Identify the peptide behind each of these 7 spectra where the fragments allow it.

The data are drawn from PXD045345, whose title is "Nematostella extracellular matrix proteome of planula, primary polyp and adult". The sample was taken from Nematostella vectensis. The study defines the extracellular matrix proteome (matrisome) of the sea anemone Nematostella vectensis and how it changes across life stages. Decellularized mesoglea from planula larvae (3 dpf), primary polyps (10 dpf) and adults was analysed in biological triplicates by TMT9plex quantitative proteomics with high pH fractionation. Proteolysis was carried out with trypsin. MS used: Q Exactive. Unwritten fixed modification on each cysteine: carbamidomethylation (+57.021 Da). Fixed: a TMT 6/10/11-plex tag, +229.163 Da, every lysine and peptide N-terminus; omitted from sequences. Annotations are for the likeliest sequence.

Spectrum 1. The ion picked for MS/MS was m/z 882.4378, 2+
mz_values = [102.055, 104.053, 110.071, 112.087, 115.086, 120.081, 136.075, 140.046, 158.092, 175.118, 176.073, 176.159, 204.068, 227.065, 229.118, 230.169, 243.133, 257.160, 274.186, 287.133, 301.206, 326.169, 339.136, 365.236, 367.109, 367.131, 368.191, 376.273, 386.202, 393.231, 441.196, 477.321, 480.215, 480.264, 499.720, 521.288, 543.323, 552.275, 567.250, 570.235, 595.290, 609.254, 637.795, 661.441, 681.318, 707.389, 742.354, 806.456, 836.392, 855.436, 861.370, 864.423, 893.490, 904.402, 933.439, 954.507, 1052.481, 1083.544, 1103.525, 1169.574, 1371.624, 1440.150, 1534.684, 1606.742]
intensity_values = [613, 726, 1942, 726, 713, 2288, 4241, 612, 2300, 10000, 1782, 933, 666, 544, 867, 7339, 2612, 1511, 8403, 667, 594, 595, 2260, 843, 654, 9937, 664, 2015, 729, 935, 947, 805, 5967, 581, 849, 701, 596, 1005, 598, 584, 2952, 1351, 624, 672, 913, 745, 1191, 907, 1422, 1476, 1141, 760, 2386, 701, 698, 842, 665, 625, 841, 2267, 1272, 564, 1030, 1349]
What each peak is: y1 +R at 175.118 | y4 +TFE at 552.275 | y5 +E at 681.318 | y9 at 1169.574 | y11 +SD at 1371.624 | b1 +Y at 393.231 | b2 +S at 480.264 | b3 +D at 595.290 | b4 +F at 742.354 | b5 +I at 855.436 | b6 +V at 954.507 | b7 +E at 1083.544 | y1-NH3 at 158.092 | y2-NH3 at 287.133 | a1 at 365.236 | E immonium at 102.055 | R-NH3 immonium at 112.087 | F immonium at 120.081 | Y immonium at 136.075 | intact tag at 230.169
Best match: YSDFIVEETFER (high, 99%)
Elemental formula: C78[13C]4H119N16[15N]O26
Calculated monoisotopic mass: 1762.8617 Da
Precursor mass error: -0.4 ppm
Backbone bonds with an ion: 9 of 11
Protein: Lipocalin/cytosolic fatty-acid binding domain-containing protein (NEMVEDRAFT_v1g170611, A7SH61)

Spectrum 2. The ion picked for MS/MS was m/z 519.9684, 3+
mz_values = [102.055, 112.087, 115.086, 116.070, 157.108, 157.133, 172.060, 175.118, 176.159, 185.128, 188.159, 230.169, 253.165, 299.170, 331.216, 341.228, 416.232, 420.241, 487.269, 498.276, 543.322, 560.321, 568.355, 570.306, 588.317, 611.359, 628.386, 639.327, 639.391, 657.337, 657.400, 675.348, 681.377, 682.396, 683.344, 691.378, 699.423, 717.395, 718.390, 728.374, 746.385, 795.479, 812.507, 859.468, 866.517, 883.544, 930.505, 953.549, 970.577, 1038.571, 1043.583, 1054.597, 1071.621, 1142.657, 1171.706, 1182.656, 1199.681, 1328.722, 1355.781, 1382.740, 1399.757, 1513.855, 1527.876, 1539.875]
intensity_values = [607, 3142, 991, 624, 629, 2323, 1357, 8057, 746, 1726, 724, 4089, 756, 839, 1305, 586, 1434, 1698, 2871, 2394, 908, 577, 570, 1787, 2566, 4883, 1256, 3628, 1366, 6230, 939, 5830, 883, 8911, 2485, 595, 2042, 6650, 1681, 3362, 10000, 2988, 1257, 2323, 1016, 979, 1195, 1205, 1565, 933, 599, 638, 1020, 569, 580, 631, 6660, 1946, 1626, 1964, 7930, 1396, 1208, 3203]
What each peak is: y1 +R at 175.118 | y5 at 628.386 | y6 +A at 699.423 | y7 +I at 812.507 | y8 +A at 883.544 | y9 +S at 970.577 | y10 +T at 1071.621 | y11 +A at 1142.657 | b2 +Q(deam)G at 416.232 | b3 +A at 487.269 | b4 +T at 588.317 | b5 +S at 675.348 | b6 +A at 746.385 | b7 +I at 859.468 | b8 +A at 930.505 | b9 +L at 1043.583 | b10 +R at 1199.681 | y1-H2O at 157.108 | y4-NH3 at 498.276 | y5-NH3 at 611.359 | y6-NH3 at 682.396 | y7-NH3 at 795.479 | y8-NH3 at 866.517 | y9-NH3 at 953.549 | y10-NH3 at 1054.597 | b4-H2O at 570.306 | b5-H2O at 657.337 | b6-H2O at 728.374 | b10-NH3 at 1182.656 | a1 at 331.216 | a4 at 560.321 | a6 at 718.390 | internal-AI-CO at 157.133 | internal-AI at 185.128 | internal-ALR at 341.228 | R-NH3 immonium at 112.087 | intact tag at 230.169
Best match: Q(deam)GATSAIALRPSR (high, 98%)
Elemental formula: C63[13C]4H117N20[15N]O21
Calculated monoisotopic mass: 1556.8837 Da
Precursor mass error: -0.2 ppm
Backbone bonds with an ion: 10 of 12
Protein: Uncharacterized protein (NEMVEDRAFT_v1g238064, A7RGF1)

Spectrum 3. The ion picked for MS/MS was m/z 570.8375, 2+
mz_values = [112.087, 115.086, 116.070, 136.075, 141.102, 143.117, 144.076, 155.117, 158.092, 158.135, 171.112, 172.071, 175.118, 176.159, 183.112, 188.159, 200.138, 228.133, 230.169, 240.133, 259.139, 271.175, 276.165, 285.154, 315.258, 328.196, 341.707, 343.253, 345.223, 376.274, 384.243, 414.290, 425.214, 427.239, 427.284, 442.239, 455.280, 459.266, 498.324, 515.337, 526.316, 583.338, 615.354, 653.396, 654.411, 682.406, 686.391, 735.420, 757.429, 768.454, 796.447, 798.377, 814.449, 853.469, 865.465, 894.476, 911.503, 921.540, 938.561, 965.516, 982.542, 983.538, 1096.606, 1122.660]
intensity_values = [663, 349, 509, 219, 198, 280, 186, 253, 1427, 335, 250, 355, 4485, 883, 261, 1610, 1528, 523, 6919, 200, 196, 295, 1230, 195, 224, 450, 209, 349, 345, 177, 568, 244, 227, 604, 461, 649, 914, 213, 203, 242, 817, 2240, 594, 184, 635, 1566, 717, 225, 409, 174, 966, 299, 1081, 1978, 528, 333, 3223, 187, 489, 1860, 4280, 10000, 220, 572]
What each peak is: y1 +R at 175.118 | y3 +GL at 345.223 | y4 +N at 459.266 | y6 +GV at 615.354 | y7 +A at 686.391 | y8 +A at 757.429 | y9 +G at 814.449 | b2 +PG at 384.243 | b3 +A at 455.280 | b4 +A at 526.316 | b5 +G at 583.338 | b6 +V at 682.406 | b7 +N at 796.447 | b8 +G at 853.469 | y1-NH3 at 158.092 | y2-NH3 at 271.175 | y3-NH3 at 328.196 | y4-NH3 at 442.239 | a3 at 427.284 | a4 at 498.324 | a6 at 654.411 | a7 at 768.454 | internal-AGV at 228.133 | internal-NGL at 285.154 | R-NH3 immonium at 112.087 | intact tag at 230.169
Best match: PGAAGVNGLR (high, 99%)
Elemental formula: C46[13C]4H86N15[15N]O14
Calculated monoisotopic mass: 1139.6614 Da
Precursor mass error: -0.8 ppm
Backbone bonds with an ion: 9 of 9
Protein: Fibrillar collagen NC1 domain-containing protein (NEMVEDRAFT_v1g205652, A7S288)

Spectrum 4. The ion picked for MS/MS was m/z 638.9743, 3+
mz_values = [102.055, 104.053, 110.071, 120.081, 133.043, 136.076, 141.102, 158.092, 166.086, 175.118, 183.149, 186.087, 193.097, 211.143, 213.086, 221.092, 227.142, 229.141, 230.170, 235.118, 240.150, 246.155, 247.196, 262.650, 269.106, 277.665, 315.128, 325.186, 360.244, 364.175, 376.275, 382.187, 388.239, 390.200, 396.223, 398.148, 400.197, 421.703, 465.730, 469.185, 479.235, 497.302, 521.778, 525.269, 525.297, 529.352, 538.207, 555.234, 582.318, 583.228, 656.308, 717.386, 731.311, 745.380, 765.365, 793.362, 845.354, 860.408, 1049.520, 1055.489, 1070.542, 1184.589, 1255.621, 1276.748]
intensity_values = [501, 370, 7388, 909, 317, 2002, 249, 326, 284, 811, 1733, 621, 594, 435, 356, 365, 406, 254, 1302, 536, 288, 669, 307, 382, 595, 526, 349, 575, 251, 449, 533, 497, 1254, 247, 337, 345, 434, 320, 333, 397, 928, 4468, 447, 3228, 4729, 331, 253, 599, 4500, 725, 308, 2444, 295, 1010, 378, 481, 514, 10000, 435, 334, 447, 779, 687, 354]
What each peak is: y1 +F at 166.086 | y3 +HP at 400.197 | y6 +AEM at 731.311 | y7 +N at 845.354 | y9 +PI at 1055.489 | b2 +GT at 388.239 | b3 +H at 525.297 | b4 +G at 582.318 | b5 +Y at 745.380 | b6 +D at 860.408 | b7²⁺ +P at 479.235 | b8 +I at 1070.542 | b9 +N at 1184.589 | b10 +A at 1255.621 | y3-H2O at 382.187 | b6-H2O²⁺ at 421.703 | a2 at 360.244 | a3 at 497.302 | a5 at 717.386 | internal-NA-CO at 158.092 | internal-PI-CO at 183.149 | internal-NA at 186.087 | internal-GY-CO at 193.097 | internal-PI at 211.143 | internal-DP at 213.086 | internal-GY at 221.092 | internal-HP at 235.118 | internal-MH at 269.106 | internal-NAE at 315.128 | internal-PIN at 325.186 | internal-PINA at 396.223 | internal-EMH at 398.148 | internal-AEMH at 469.185 | internal-PINAE at 525.269 | internal-PINAEM at 656.308 | E immonium at 102.055 | M immonium at 104.053 | H immonium at 110.071 | F immonium at 120.081 | Y immonium at 136.076 | intact tag at 230.170
Best match: GTHGYDPINAEMHPF (high, 99%)
Elemental formula: C83[13C]4H124N21[15N]O25S
Calculated monoisotopic mass: 1913.8933 Da
Precursor mass error: +4.0 ppm
Backbone bonds with an ion: 11 of 14
Protein: Uncharacterized protein (NEMVEDRAFT_v1g34059, A7RXG6)

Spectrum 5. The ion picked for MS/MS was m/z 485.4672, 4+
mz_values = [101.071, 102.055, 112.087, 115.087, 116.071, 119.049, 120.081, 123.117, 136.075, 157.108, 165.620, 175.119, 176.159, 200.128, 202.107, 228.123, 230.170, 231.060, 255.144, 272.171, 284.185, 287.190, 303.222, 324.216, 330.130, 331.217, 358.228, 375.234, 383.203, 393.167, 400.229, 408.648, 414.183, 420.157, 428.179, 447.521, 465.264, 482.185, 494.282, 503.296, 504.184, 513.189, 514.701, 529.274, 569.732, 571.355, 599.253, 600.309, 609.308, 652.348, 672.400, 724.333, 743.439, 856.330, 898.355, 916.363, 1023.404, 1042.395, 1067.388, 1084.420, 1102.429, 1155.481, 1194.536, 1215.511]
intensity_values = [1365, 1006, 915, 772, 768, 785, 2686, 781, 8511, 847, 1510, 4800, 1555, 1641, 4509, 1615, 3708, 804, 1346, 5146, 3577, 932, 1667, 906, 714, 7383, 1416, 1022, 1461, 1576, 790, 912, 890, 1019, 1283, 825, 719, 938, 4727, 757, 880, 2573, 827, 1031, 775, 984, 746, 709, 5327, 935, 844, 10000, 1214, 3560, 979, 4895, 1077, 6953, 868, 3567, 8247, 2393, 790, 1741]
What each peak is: no assignments
Best match: no confident match

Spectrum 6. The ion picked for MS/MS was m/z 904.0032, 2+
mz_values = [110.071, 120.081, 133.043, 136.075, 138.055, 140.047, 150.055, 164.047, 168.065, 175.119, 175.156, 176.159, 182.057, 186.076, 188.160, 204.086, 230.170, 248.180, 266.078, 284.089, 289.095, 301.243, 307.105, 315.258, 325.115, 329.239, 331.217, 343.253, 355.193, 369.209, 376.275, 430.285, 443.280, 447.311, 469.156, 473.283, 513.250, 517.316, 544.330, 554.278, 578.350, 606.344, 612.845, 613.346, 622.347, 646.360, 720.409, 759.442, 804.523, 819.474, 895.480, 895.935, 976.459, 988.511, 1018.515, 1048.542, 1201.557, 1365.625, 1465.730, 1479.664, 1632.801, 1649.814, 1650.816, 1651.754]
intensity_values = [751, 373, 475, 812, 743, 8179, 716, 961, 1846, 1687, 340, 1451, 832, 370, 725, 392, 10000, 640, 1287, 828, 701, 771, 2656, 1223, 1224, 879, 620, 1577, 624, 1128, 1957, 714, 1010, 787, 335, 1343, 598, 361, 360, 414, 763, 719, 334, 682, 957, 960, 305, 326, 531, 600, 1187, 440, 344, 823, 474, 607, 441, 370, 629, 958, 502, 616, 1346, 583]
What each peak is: y1 +K at 376.275 | y2 +A at 447.311 | y5 +GSQ(deam) at 720.409 | y6 +V at 819.474 | y9 +GGD at 1048.542 | b1 +I at 343.253 | b2 +S at 430.285 | b3 +S at 517.316 | b4 +E at 646.360 | b5 +I at 759.442 | b8 +GGD at 988.511 | a1 at 315.258 | prec-NH3²⁺ at 895.480 | intact tag at 230.170
Best match: ISSEIGGDVGSQ(deam)AK (fairly high, 85%)
Elemental formula: C71[13C]8H133N17[15N]2O28
Calculated monoisotopic mass: 1805.9777 Da
Precursor mass error: +7.9 ppm
Backbone bonds with an ion: 9 of 13
Protein: Adenylyl cyclase-associated protein (NEMVEDRAFT_v1g161560, A7RQH5)

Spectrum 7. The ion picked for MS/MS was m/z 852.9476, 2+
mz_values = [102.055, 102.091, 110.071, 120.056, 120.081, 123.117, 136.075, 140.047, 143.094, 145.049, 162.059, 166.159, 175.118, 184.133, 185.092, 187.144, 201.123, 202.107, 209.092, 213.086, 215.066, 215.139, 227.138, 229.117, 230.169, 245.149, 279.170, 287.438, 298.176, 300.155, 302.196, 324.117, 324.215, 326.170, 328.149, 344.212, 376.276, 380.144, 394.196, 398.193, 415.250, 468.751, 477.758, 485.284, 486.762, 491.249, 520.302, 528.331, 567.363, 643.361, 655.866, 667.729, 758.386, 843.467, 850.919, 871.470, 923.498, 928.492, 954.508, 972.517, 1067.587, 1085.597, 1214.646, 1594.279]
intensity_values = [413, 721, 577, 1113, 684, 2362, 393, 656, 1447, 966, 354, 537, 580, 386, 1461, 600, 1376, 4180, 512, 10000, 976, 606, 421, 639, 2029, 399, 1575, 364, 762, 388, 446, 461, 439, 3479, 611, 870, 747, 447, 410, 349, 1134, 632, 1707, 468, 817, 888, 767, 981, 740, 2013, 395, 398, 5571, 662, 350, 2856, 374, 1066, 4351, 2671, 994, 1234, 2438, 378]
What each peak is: y2 +IF at 279.170 | y3 +D at 394.196 | y4 +P at 491.249 | b1 +N at 344.212 | b2 +A at 415.250 | b3 +L at 528.331 | b4 +D at 643.361 | b5 +D at 758.386 | b6 +L at 871.470 | b7 +T at 972.517 | b8 +L at 1085.597 | b9 +E at 1214.646 | b7-H2O at 954.508 | b8-H2O at 1067.587 | internal-ALD at 300.155 | internal-PDI at 326.170 | E immonium at 102.055 | F immonium at 120.081 | intact tag at 230.169
Best match: NALDDLTLEPDIF (high, 99%)
Elemental formula: C74[13C]4H122N15[15N]O26
Calculated monoisotopic mass: 1703.8821 Da
Precursor mass error: -0.8 ppm
Backbone bonds with an ion: 11 of 12
Protein: Choline/carnitine acyltransferase domain-containing protein (NEMVEDRAFT_v1g167183, A7S6T0)